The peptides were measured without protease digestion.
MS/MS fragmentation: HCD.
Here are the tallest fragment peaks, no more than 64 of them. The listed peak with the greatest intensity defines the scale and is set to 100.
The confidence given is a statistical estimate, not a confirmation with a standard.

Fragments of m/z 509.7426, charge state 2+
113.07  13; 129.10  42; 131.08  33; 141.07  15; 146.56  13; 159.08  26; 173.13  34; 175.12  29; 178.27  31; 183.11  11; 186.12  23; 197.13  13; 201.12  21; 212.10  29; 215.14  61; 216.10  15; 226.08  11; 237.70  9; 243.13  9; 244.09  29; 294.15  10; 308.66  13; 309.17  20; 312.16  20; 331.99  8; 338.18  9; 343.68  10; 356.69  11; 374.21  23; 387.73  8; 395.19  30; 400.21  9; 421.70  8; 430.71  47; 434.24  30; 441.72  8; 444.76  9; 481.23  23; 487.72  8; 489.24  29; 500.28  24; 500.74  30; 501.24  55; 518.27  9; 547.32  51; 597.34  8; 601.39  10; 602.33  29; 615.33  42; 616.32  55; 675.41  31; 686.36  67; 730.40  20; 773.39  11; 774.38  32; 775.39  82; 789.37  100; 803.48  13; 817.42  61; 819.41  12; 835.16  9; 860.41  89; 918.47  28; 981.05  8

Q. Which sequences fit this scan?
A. GTACGKYYR (prob. 99%)

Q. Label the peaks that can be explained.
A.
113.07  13 [none]; 129.10  42 [none]; 131.08  33 [a2]; 141.07  15 [b2-18]; 146.56  13 [none]; 159.08  26 [b2]; 173.13  34 [none]; 175.12  29 [y1]; 178.27  31 [none]; 183.11  11 [none]; 186.12  23 [none]; 197.13  13 [none]; 201.12  21 [none]; 212.10  29 [b3-18]; 215.14  61 [none]; 216.10  15 [none]; 226.08  11 [none]; 237.70  9 [none]; 243.13  9 [none]; 244.09  29 [none]; 294.15  10 [none]; 308.66  13 [none]; 309.17  20 [none]; 312.16  20 [none]; 331.99  8 [none]; 338.18  9 [y2]; 343.68  10 [y5^2]; 356.69  11 [none]; 374.21  23 [none]; 387.73  8 [none]; 395.19  30 [y6^2]; 400.21  9 [none]; 421.70  8 [none]; 430.71  47 [y7^2]; 434.24  30 [none]; 441.72  8 [none]; 444.76  9 [none]; 481.23  23 [y8^2]; 487.72  8 [none]; 489.24  29 [none]; 500.28  24 [none]; 500.74  30 [precursor-18^2]; 501.24  55 [y3]; 518.27  9 [none]; 547.32  51 [none]; 597.34  8 [none]; 601.39  10 [none]; 602.33  29 [none]; 615.33  42 [none]; 616.32  55 [none]; 675.41  31 [none]; 686.36  67 [y5]; 730.40  20 [none]; 773.39  11 [none]; 774.38  32 [none]; 775.39  82 [none]; 789.37  100 [y6]; 803.48  13 [none]; 817.42  61 [none]; 819.41  12 [none]; 835.16  9 [none]; 860.41  89 [y7]; 918.47  28 [none]; 981.05  8 [none]

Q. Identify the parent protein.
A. Large ribosomal subunit protein eL30 (RPL30, P62888), residues 82 to 90.

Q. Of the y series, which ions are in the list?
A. y1, y2, y3, y5, y6, y7 and y8.

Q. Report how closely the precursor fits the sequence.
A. The theoretical m/z is 509.7424, which gives an error of +0.4 ppm.